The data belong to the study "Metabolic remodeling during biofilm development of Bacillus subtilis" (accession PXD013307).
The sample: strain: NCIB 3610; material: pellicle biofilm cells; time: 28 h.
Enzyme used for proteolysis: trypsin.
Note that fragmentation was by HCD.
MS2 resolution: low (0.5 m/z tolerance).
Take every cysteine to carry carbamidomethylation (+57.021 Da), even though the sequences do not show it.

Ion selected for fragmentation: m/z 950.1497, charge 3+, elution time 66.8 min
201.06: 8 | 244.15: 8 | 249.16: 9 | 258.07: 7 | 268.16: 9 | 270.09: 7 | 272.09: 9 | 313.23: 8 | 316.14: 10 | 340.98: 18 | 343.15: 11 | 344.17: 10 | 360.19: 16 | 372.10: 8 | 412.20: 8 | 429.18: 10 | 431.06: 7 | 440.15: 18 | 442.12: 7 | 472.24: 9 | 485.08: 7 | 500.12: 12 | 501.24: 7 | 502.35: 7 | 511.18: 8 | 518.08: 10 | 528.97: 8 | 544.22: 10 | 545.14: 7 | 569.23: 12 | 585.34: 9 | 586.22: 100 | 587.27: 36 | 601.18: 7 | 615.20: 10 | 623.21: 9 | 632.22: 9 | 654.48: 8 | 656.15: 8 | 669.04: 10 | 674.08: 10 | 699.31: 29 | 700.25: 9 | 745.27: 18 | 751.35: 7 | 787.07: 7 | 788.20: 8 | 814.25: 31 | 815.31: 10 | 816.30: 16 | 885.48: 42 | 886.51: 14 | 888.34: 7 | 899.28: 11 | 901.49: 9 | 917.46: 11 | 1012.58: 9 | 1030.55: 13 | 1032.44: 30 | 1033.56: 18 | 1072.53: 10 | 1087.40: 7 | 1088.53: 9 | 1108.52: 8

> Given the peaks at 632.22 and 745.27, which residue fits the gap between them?
With a residue mass of 113.08, leucine or isoleucine (L/I) matches the gap of 113.05.

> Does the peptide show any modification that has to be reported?
No modifications to list.

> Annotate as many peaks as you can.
[(360.19, "y3"), (586.22, "y5"), (699.31, "y6"), (814.25, "y7"), (885.48, "y8"), (1032.44, "y9"), (244.15, "b2"), (372.10, "b3"), (632.22, "b5"), (745.27, "b6"), (816.30, "b7"), (917.46, "b8"), (1030.55, "b9"), (1087.40, "b10"), (544.22, "b10++"), (343.15, "y3-NH3"), (569.23, "y5-NH3"), (615.20, "b5-NH3"), (587.27, "y5 iso1"), (700.25, "y6 iso1"), (815.31, "y7 iso1"), (886.51, "y8 iso1"), (1033.56, "y9 iso1")]

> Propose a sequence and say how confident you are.
DKQEMLATIGVSSIDDLFADIPENVK
How sure: 99%

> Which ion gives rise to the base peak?
At m/z 586.22 the ion is y5, which denotes the last 5 residues (PENVK), charge 1+.

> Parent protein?
Probable glycine dehydrogenase (decarboxylating) subunit 1 (gcvPA, P54376), residues 12 to 37.